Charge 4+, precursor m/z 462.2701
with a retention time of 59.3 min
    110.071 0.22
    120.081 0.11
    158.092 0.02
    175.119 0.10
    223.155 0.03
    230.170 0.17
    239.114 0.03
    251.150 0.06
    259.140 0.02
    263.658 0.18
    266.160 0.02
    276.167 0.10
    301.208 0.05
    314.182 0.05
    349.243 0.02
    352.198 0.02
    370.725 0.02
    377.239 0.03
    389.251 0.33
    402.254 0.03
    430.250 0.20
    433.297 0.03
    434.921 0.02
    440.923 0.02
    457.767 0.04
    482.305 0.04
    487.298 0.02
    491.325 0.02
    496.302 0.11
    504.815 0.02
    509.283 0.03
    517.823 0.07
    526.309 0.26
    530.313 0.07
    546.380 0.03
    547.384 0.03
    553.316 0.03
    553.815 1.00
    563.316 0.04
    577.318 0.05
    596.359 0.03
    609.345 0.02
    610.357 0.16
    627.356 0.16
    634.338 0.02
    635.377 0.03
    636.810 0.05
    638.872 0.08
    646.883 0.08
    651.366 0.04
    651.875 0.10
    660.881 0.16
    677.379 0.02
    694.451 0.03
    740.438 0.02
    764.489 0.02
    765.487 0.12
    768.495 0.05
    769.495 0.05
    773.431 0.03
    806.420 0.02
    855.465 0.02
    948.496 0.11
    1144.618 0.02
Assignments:
110.071,imm. H
120.081,imm. F
158.092,y1-NH3
175.119,y1
223.155,internal HL-CO
230.170,cleaved tag
239.114,internal TH
251.150,internal HL
259.140,y2-NH3
263.658,y4²⁺
276.167,y2
301.208,b1
314.182,y5²⁺
352.198,internal LTH
370.725,y6²⁺
389.251,y3
402.254,a2
430.250,b2
457.767,precursor-H2O⁴⁺
487.298,b5-H2O²⁺
496.302,b5²⁺
509.283,y4-NH3
526.309,y4
530.313,internal GK[TMT6plex]D
553.815,b6²⁺
577.318,b3
609.345,y5-H2O
610.357,b7²⁺
627.356,y5
634.338,b4
635.377,y9²⁺
651.875,b8-H2O²⁺
660.881,b8²⁺
677.379,internal FGK[TMT6plex]D
740.438,y6
773.431,y11²⁺
855.465,y7
Best candidate: [TMT6plex]-AEFGK[TMT6plex]DLTHLTR [99%]
Formula: C77[13C]8H138N20[15N]2O23
Matched intensity: 79%
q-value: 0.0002
Source protein: Trans-1,2-dihydrobenzene-1,2-diol dehydrogenase (BAX, A0ABI7Y9R1)
Species: Felis catus

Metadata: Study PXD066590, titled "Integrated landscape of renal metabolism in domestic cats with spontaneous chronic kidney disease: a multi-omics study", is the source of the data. The origin of the sample is Felis catus. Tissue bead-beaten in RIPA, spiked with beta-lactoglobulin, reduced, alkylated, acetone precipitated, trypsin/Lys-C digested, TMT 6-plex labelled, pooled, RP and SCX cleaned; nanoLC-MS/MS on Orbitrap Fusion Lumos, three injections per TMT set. Experimental condition: material: kidney medulla. Digested with trypsin. Instrument used: Orbitrap Fusion Lumos.